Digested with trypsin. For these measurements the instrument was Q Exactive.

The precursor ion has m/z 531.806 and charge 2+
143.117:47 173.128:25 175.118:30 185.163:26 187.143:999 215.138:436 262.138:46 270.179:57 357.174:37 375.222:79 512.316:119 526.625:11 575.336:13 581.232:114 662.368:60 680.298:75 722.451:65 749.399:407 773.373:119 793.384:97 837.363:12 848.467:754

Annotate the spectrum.
187.143 a2; 215.138 b2; 262.138 y2; 375.222 y3; 575.336 y5; 662.368 y6; 749.399 y7; 848.467 y8

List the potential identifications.
TLVSSSIIDK (prob. 99%)

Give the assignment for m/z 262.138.
Ion y2 is the peak at m/z 262.138: the last 2 residues (DK), charge 1+.